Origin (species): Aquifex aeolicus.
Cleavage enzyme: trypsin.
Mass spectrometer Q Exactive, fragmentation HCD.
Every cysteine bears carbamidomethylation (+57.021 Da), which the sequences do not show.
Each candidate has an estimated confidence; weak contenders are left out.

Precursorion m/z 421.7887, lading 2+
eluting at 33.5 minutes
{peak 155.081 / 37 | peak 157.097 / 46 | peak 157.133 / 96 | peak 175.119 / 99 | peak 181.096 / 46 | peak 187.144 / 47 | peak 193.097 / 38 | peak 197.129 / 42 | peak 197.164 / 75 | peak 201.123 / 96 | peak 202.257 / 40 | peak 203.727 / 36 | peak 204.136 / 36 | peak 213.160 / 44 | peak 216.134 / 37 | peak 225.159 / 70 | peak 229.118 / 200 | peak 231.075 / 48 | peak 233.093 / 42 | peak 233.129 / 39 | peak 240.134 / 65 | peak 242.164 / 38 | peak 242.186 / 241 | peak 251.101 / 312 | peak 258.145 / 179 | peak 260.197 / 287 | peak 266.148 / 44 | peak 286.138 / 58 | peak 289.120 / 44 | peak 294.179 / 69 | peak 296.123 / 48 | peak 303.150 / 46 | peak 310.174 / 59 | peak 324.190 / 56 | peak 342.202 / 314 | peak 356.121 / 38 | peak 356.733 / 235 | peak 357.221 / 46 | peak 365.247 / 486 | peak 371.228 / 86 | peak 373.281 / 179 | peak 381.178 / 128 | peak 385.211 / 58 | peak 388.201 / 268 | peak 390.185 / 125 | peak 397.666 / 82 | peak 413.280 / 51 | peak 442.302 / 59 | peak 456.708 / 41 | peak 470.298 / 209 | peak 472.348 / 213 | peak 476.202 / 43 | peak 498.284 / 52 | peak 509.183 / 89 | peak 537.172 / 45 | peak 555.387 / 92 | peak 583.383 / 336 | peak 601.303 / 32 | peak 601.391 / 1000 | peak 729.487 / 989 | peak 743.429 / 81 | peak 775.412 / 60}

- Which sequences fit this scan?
  1. IKEVILK [0.98]

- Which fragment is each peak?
  601.391 y5; 729.487 y6; 365.247 y6^2; 583.383 b5; 342.202 internal EVI; 260.197 y2; 242.186 b2; 356.733 y6-NH3^2; 472.348 y4; 470.298 b4; 229.118 internal EV; 258.145 internal KE; 373.281 y3; 201.123 internal EV-CO; 555.387 a5; 371.228 b3; 225.159 b2-NH3; 240.134 internal KE-H2O; 442.302 a4; 324.190 internal EVI-H2O; 413.280 prec-NH3^2; 213.160 internal VI

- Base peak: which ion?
  m/z 601.391 represents y5, namely the last 5 residues (EVILK), charge 1+.

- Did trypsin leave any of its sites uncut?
  Count: 1. Location: after K2.

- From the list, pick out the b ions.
  b2, b3, b4 and b5.